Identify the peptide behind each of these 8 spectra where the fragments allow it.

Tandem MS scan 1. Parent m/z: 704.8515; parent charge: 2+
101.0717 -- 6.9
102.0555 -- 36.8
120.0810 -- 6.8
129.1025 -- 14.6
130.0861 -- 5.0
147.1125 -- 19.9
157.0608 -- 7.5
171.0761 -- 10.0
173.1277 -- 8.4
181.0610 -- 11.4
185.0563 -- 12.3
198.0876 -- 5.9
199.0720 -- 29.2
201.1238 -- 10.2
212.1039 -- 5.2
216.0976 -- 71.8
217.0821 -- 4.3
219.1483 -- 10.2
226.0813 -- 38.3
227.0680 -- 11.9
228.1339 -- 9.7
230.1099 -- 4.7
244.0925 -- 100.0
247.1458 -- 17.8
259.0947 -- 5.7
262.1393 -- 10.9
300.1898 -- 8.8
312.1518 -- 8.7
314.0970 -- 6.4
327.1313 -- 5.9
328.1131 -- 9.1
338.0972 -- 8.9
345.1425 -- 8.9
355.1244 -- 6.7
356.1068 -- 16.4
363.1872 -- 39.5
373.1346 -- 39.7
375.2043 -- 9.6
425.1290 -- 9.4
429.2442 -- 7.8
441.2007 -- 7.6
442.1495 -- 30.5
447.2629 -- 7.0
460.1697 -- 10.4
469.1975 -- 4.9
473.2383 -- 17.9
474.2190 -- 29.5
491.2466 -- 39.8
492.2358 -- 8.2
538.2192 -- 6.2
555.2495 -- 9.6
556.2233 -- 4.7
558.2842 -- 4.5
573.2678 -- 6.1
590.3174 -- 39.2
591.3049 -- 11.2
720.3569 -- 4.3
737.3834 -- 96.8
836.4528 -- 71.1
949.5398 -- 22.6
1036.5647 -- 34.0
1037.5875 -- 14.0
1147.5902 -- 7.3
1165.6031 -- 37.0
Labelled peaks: y1+ = 147.1125, y2+ = 262.1393, y3+ = 363.1872, y4+ = 491.2466, y5+ = 590.3174, y6+ = 737.3834, y7+ = 836.4528, y8+ = 949.5398, y9+ = 1036.5647, y10+ = 1165.6031, b2+ = 244.0925, b3+ = 373.1346, b4+ = 460.1697, y1-H2O+ = 129.1025, y1-NH3+ = 130.0861, y4-H2O+ = 473.2383, y4-NH3+ = 474.2190, y6-NH3+ = 720.3569, y10-H2O+ = 1147.5902, b2-H2O+ = 226.0813, b2-NH3+ = 227.0680, b3-H2O+ = 355.1244, b3-NH3+ = 356.1068, b5-NH3+ = 556.2233, a2+ = 216.0976, a3+ = 345.1425, internal-SL-CO = 173.1277, internal-ES-H2O = 199.0720, internal-SL = 201.1238, internal-ES = 217.0821, internal-VF-CO = 219.1483, internal-VQ = 228.1339, internal-VF = 247.1458, internal-EE = 259.0947, internal-SLV = 300.1898, internal-FVQ = 375.2043, internal-SLVF = 447.2629, imm Q = 101.0717, imm E = 102.0555, imm F = 120.0810
Call: NEESLVFVQTDK
Reliability: 0.99
Monoisotopic mass: 1407.6882 Da
Precursor error: +0.2 ppm
Explained intensity: 82%
Observed mass: 1407.688 Da

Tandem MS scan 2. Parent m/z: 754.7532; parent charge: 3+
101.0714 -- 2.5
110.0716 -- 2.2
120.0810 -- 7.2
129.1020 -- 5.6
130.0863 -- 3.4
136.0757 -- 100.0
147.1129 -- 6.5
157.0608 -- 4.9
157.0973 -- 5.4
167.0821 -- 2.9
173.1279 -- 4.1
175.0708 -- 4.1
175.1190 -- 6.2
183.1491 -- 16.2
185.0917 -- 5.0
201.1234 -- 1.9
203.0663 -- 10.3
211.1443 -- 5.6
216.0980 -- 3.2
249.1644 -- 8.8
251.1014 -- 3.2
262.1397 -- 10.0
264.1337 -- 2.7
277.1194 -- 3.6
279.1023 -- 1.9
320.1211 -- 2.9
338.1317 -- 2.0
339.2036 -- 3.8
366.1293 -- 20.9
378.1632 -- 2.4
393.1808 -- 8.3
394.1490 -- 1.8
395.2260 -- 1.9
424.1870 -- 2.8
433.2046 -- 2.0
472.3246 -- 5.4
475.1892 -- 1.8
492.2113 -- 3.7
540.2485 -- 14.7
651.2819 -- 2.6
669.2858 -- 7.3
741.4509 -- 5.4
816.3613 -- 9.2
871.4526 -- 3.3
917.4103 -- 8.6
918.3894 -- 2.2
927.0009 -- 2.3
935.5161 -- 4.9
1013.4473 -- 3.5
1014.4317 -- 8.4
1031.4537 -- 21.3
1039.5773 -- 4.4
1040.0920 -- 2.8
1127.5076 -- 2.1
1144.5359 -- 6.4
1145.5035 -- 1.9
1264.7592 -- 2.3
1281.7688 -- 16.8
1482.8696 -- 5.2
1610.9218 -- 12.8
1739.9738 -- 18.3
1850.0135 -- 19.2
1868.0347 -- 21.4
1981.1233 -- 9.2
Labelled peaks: y1+ = 175.1190, y4+ = 472.3246, y12+ = 1281.7688, y14++ = 741.4509, y15+ = 1610.9218, y16+ = 1739.9738, y17+ = 1868.0347, y18+ = 1981.1233, y19++ = 1039.5773, b2+ = 185.0917, b4+ = 395.2260, y12-NH3+ = 1264.7592, y17-H2O+ = 1850.0135, b2-H2O+ = 167.0821, b3-H2O+ = 264.1337, a2+ = 157.0973, internal-PIQ = 339.2036, imm Q = 101.0714
Call: PSPIQEESIPIALSGRDILAR
Reliability: 0.90
Monoisotopic mass: 2261.2379 Da
Precursor error: -0.1 ppm
Explained intensity: 29%
Observed mass: 2261.238 Da

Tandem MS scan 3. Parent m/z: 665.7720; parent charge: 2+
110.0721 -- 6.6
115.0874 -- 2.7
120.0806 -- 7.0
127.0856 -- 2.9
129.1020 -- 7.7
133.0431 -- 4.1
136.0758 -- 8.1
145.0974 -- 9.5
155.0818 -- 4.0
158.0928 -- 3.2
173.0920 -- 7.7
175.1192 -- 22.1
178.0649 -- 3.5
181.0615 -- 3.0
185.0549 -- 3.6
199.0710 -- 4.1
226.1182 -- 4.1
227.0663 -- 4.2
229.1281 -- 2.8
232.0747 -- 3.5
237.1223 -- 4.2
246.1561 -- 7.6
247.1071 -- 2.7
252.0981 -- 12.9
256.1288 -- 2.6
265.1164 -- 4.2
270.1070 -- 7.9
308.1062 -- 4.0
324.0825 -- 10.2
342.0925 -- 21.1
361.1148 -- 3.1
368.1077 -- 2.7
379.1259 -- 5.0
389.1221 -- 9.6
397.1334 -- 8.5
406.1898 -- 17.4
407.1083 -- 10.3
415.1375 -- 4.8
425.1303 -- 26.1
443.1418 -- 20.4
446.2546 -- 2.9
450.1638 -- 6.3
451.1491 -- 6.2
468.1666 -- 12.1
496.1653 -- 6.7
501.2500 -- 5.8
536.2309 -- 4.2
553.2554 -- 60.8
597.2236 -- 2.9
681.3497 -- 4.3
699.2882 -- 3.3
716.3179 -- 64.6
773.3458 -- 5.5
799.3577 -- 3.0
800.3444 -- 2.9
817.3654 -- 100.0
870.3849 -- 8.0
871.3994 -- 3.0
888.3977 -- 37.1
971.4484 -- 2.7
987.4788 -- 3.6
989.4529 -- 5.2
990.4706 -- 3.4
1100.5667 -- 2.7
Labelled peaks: y1+ = 175.1192, y2+ = 246.1561, y3+ = 406.1898, y4+ = 553.2554, y5+ = 716.3179, y6+ = 817.3654, y7+ = 888.3977, y8+ = 989.4529, b2+ = 227.0663, b3+ = 342.0925, b4+ = 443.1418, y1-NH3+ = 158.0928, y2-NH3+ = 229.1281, y4-NH3+ = 536.2309, y5-NH3+ = 699.2882, y6-H2O+ = 799.3577, y6-NH3+ = 800.3444, y7-H2O+ = 870.3849, y8-H2O+ = 971.4484, b3-H2O+ = 324.0825, b4-H2O+ = 425.1303, b5-H2O+ = 496.1653, a2+ = 199.0710, internal-TA-CO = 145.0974, internal-TA-H2O = 155.0818, internal-TA = 173.0920, internal-C[+57.0215]A = 232.0747, internal-TY-CO = 237.1223, internal-TY-H2O = 247.1071, internal-TY = 265.1164, internal-FC[+57.0215] = 308.1062, imm F = 120.0806, imm C(cam) = 133.0431, imm Y = 136.0758
Call: N[-17.0265]EDTATYFC[+57.0215]AR
Reliability: 0.70
Observed mass: 1329.529 Da

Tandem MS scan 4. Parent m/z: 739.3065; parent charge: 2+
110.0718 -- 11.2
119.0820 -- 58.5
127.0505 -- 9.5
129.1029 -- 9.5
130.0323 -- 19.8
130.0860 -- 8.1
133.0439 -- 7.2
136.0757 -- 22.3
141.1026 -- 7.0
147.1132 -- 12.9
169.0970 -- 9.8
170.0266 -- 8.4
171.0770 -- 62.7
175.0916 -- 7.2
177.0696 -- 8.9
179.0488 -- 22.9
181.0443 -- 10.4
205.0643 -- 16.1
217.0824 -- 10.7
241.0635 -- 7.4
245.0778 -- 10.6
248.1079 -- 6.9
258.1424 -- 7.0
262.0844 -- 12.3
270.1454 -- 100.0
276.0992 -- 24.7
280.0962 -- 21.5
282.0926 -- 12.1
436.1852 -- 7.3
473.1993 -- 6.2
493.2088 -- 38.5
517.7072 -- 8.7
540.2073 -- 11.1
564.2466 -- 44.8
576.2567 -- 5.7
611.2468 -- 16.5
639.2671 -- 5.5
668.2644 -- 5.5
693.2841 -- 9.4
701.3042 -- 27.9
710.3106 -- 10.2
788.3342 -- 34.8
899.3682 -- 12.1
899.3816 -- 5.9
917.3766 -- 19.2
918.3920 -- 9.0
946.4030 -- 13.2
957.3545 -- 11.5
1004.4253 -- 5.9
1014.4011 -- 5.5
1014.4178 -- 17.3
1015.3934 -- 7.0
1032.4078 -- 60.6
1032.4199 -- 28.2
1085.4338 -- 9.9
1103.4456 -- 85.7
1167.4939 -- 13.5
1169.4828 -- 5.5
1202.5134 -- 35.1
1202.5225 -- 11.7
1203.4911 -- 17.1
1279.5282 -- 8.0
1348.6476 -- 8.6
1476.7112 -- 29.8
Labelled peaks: y1+ = 147.1132, y3+ = 436.1852, y4+ = 493.2088, y5+ = 564.2466, y6+ = 701.3042, y7+ = 788.3342, y8+ = 917.3766, y9+ = 1032.4078, y10+ = 1103.4456, y11+ = 1202.5134, b2+ = 276.0992, y1-H2O+ = 129.1029, y1-NH3+ = 130.0860, y2-H2O+ = 258.1424, y8-H2O+ = 899.3682, y9-H2O+ = 1014.4011, y10-H2O+ = 1085.4338, a2+ = 248.1079, imm H = 110.0718, imm C(cam) = 133.0439
Call: TC[+71.0371]VADESHAGC[+57.0215]EK
Reliability: 0.75
Observed mass: 1476.598 Da

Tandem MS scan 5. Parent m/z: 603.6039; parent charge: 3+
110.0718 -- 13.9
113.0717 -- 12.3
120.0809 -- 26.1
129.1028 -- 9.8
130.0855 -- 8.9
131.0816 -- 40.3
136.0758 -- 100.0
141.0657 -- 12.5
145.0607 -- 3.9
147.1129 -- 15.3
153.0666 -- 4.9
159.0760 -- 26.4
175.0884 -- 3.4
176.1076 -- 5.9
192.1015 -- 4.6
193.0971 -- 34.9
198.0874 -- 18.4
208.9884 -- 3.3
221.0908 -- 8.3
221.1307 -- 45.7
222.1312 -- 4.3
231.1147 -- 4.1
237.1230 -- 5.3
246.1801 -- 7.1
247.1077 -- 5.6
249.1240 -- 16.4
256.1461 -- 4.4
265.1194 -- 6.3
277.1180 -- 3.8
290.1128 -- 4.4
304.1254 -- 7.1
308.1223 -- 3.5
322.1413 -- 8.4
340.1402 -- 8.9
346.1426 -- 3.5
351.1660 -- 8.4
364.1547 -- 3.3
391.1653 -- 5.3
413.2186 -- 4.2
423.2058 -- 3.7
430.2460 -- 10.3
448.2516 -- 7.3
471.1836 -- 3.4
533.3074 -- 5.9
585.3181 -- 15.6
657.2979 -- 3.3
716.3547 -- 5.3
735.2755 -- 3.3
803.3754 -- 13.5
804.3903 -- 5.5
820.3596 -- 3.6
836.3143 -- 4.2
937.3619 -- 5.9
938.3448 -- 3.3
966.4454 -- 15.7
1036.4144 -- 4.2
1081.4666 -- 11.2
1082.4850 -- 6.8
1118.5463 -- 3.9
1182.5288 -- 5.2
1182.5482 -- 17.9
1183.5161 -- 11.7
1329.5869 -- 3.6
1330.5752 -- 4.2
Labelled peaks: y1+ = 147.1129, y2+ = 246.1801, y3+ = 448.2516, y4+ = 585.3181, y6+ = 803.3754, y7+ = 966.4454, y8+ = 1081.4666, y9+ = 1182.5288, y10+ = 1329.5869, b2+ = 159.0760, y1-H2O+ = 129.1028, y1-NH3+ = 130.0855, y3-H2O+ = 430.2460, b2-H2O+ = 141.0657, b3-H2O+ = 198.0874, a2+ = 131.0816, internal-SG = 145.0607, internal-GY-CO = 193.0971, internal-GY = 221.0908, internal-YT-CO = 237.1230, internal-YT-H2O = 247.1077, internal-TF = 249.1240, internal-YT = 265.1194, internal-SGY-H2O = 290.1128, internal-SGY = 308.1223, internal-HW[+15.9949] = 340.1402, imm H = 110.0718, imm F = 120.0809, imm Y = 136.0758
Call: ASGYTFTDYAM[+15.9949]HW[+15.9949]VK
Reliability: 0.70
Observed mass: 1807.790 Da

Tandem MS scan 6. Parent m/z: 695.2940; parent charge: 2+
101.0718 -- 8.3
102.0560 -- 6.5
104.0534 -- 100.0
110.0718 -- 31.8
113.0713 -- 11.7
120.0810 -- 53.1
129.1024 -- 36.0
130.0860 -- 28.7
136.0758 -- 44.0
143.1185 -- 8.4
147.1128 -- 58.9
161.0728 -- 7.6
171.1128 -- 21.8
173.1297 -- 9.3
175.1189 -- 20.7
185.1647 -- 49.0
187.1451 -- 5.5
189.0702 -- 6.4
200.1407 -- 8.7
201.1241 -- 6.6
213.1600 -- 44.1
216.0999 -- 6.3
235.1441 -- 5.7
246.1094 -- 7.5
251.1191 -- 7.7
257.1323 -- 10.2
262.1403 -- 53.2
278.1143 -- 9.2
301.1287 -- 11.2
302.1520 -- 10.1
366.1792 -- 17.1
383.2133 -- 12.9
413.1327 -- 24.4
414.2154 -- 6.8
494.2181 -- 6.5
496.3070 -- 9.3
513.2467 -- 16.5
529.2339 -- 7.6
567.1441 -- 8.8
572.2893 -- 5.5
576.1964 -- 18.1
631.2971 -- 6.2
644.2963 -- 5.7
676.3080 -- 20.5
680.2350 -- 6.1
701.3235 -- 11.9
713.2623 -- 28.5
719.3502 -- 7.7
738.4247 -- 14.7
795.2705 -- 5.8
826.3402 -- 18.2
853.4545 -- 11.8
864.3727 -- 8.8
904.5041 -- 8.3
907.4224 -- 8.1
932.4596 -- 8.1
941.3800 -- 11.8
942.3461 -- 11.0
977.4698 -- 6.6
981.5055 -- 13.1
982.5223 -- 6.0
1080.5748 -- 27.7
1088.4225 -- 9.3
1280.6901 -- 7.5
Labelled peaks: y1+ = 147.1128, y2+ = 262.1403, y3+ = 413.1327, y4+ = 576.1964, y5+ = 713.2623, y6+ = 826.3402, y7+ = 941.3800, y8+ = 1088.4225, b2+ = 171.1128, b3+ = 302.1520, b8+ = 977.4698, y1-H2O+ = 129.1024, y1-NH3+ = 130.0860, a2+ = 143.1185, internal-GM-CO = 161.0728, internal-GM = 189.0702, internal-HY = 301.1287, internal-DLH = 366.1792, internal-LHY = 414.2154, internal-FDLH = 513.2467, imm M = 104.0534, imm H = 110.0718, imm F = 120.0810, imm Y = 136.0758
Call: LGMFDLHYC[+47.9847]DK
Reliability: 0.90
Monoisotopic mass: 1388.5741 Da
Precursor error: -0.5 ppm
Explained intensity: 58%
Observed mass: 1388.573 Da

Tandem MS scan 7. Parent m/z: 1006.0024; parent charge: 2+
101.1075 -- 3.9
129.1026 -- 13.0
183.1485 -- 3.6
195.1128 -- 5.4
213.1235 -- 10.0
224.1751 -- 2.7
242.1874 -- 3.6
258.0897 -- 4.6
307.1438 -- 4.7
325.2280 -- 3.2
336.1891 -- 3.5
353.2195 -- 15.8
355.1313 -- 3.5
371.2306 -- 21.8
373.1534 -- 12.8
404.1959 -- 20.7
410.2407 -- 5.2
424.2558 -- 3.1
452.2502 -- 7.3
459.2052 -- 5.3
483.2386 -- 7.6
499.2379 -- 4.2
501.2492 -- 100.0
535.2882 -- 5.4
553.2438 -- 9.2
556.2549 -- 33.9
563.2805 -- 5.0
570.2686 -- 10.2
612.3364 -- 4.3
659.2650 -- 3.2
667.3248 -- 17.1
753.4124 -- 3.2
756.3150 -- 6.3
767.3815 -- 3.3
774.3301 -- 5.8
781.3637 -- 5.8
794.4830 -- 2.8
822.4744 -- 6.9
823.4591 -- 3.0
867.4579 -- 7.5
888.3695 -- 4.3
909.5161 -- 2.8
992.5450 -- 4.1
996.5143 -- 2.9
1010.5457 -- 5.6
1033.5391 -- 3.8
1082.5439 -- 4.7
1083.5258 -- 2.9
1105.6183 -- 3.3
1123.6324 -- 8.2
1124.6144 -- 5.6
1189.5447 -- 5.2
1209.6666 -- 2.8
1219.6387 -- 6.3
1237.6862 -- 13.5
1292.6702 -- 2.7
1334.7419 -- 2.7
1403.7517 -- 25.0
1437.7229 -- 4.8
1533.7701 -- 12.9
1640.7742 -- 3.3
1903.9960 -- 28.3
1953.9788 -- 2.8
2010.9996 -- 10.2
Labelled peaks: y2+ = 307.1438, y3+ = 404.1959, y4+ = 501.2492, y6+ = 774.3301, y7+ = 888.3695, y10+ = 1189.5447, y15+ = 1640.7742, b2+ = 242.1874, b3+ = 371.2306, b6+ = 612.3364, b8+ = 822.4744, b9+ = 909.5161, b10+ = 1010.5457, b11+ = 1123.6324, b12+ = 1237.6862, y1-H2O+ = 129.1026, y4-H2O+ = 483.2386, b2-H2O+ = 224.1751, b3-H2O+ = 353.2195, b10-H2O+ = 992.5450, b11-H2O+ = 1105.6183, a1+ = 101.1075, a8+ = 794.4830, precursor+ = 2010.9996, internal-PP = 195.1128, internal-C[+57.0215]P = 258.0897, internal-PSGPI = 452.2502
Call: KLEPSGPISTINP[+15.9949]C[+57.0215]PPC[+57.0215]K
Reliability: 0.75
Observed mass: 2009.990 Da

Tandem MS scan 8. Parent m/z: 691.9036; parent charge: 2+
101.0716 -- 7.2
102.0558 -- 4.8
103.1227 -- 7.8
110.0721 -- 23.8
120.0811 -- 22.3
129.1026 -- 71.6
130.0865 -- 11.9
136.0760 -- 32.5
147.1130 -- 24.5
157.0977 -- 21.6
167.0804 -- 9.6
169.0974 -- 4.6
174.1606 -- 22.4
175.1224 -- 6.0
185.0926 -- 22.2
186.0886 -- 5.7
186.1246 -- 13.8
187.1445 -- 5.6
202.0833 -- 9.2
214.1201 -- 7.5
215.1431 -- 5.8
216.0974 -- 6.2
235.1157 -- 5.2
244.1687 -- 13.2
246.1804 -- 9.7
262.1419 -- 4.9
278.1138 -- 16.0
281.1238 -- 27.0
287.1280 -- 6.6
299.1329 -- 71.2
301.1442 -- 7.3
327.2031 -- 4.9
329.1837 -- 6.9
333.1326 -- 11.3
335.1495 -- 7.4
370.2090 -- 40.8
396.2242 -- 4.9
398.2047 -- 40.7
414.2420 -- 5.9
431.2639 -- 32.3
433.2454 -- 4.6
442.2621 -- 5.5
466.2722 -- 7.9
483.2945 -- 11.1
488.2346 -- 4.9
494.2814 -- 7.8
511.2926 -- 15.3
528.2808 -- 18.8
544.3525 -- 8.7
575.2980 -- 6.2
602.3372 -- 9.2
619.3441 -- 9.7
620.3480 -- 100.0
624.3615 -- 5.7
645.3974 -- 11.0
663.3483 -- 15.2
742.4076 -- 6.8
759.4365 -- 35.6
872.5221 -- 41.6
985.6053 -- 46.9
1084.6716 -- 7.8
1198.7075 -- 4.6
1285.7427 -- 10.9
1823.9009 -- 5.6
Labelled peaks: y1+ = 147.1130, y2+ = 246.1804, y4+ = 431.2639, y5+ = 544.3525, y6+ = 645.3974, y7+ = 759.4365, y8+ = 872.5221, y9+ = 985.6053, y10+ = 1084.6716, y11+ = 1198.7075, y12+ = 1285.7427, b2+ = 185.0926, b3+ = 299.1329, b4+ = 398.2047, b5+ = 511.2926, b6+ = 624.3615, y1-H2O+ = 129.1026, y1-NH3+ = 130.0865, y4-NH3+ = 414.2420, y7-NH3+ = 742.4076, b2-H2O+ = 167.0804, b3-H2O+ = 281.1238, a2+ = 157.0977, a4+ = 370.2090, a5+ = 483.2945, internal-GQ = 186.0886, internal-NV-CO = 186.1246, internal-SN = 202.0833, internal-NV = 214.1201, internal-NT = 216.0974, internal-NVL = 327.2031, internal-INT = 329.1837, imm Q = 101.0716
Call: PSNVLINTLGQVK
Reliability: 0.99
Monoisotopic mass: 1381.7929 Da
Precursor error: -0.2 ppm
Explained intensity: 62%
Observed mass: 1381.793 Da

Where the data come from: Sample species: Rattus norvegicus. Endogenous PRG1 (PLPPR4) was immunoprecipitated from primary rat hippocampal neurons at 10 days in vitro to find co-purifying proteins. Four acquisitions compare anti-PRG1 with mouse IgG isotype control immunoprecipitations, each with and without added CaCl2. The proteins underwent trypsin digestion. Mass spectrometer used: Q Exactive HF-X. The peak lists were processed by MaxQuant, which moves fragments of known charge to their 1+ m/z.